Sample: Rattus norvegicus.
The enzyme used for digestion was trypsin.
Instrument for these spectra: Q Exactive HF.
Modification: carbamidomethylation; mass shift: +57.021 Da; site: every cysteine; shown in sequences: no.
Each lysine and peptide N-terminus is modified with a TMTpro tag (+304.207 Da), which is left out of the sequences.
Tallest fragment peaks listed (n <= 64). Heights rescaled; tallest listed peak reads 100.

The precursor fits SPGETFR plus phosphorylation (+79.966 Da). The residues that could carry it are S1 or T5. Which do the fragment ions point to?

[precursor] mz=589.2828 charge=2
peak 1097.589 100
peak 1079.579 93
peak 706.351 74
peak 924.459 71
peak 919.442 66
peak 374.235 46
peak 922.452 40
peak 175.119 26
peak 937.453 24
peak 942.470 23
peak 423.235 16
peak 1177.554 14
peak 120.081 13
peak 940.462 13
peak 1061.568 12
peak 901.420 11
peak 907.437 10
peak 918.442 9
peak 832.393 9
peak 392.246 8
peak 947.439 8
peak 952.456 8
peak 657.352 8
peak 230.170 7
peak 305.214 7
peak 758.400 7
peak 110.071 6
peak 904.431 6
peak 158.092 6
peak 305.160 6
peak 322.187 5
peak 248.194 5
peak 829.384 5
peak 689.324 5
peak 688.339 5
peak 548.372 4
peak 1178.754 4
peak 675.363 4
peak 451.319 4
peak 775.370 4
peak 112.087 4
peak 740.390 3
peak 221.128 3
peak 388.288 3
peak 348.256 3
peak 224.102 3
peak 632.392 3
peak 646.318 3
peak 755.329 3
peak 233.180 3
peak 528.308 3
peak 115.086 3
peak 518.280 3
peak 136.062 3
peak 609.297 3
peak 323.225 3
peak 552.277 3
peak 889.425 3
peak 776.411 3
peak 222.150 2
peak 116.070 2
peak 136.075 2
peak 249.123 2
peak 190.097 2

S1 accounts for y3 at 423.235, y6 at 706.351 and b4 at 755.329, which T5 cannot do. The modification is placed on S1, which gives S[Phospho]PGETFR.

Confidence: secure
Peak identities: 706.351 [y6]; 175.119 [y1]; 423.235 [y3]; 1177.554 [parent]; 120.081 [imm F]; 657.352 [b4-H3PO4]; 305.214 [tag ion]; 758.400 [b5-H3PO4]; 158.092 [y1-NH3]; 305.160 [y2-NH3]; 322.187 [y2]; 689.324 [y6-NH3]; 688.339 [y6-H2O]; 112.087 [imm R-NH3]; 755.329 [b4]; 528.308 [b3-H3PO4]; 609.297 [y5]; 552.277 [y4]